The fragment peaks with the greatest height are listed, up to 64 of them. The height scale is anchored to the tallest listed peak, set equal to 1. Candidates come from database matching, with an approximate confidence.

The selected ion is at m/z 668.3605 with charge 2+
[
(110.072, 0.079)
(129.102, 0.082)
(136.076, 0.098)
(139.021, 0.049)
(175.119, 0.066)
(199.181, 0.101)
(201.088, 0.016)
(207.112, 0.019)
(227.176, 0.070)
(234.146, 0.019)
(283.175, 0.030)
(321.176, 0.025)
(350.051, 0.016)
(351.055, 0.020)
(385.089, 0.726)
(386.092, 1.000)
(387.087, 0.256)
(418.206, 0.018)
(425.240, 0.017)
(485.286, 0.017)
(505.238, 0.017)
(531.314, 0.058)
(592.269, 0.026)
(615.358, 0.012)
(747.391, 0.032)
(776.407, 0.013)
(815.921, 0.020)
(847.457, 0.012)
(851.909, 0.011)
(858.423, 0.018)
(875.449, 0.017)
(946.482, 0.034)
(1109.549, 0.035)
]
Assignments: y2 234.15, y3 321.18, y5 531.31, y7 747.39, y8 875.45, y9 946.48, y10 1109.55, b2 227.18, y1-H2O 129.10, y8-NH3 858.42, a2 199.18, imm Y 136.08
Leading candidate: ILYAQSEPISSK (prob. 99%)
Modifications: none | Formula: C60H98N14O20 | Share of listed intensity explained: 19% | Cleavages seen: 7 of 11 | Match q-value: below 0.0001 | Protein match: Protein FAM83D (Fam83d, Q9D7I8) | Protein positions: 286-297 | Measured neutral mass: 1334.706 Da | Order taken from the database: S6-E7, P8-I9, S11-K12

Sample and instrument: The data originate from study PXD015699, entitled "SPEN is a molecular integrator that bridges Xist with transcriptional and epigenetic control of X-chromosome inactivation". Organism of origin: Mus musculus. Experimental condition: material: nuclear extract; extract: GFP-trap immunoprecipitate. The proteins had been digested by trypsin. How were the spectra acquired? On Q Exactive HF-X, using HCD.